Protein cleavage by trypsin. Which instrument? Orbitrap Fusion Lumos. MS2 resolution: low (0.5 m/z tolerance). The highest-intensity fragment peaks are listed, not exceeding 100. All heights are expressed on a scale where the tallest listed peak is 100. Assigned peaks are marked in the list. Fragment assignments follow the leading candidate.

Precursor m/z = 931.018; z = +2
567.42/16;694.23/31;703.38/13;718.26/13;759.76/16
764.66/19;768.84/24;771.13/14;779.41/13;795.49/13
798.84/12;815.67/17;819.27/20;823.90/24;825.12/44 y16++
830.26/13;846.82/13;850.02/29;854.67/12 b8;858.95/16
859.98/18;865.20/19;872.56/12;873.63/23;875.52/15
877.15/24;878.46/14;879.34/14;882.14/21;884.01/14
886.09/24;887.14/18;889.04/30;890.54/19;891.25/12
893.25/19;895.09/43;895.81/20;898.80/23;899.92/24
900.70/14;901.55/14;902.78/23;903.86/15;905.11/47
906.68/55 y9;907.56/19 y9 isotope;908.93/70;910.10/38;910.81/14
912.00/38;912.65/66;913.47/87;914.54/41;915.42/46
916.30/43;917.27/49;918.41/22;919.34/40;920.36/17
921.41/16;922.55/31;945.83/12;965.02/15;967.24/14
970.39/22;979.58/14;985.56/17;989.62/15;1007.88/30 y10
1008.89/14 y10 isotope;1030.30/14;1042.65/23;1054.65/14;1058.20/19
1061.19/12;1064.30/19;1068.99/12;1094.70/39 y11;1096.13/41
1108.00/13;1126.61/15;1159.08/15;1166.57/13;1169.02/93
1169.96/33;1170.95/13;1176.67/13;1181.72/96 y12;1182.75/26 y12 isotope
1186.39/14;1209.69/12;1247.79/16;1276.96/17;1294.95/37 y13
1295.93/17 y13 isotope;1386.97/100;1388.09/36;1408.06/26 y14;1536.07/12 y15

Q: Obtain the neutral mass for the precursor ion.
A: From (m/z − 1.00728) × 2 we get 1860.021 Da.

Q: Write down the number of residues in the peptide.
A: Residues: 18.

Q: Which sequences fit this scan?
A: VILQLISSTSTSSDGKPK
Confidence: 99%

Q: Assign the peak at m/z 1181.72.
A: The peak at m/z 1181.72 comes from y12, that is, the last 12 residues (SSTSTSSDGKPK), charge 1+.

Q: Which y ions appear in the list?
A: y9, y10, y11, y12, y13, y14, y15 and y16.

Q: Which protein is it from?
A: Lipoxygenase (LOX1, D8SAV0), residues 55 to 72.

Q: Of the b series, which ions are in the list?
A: b8.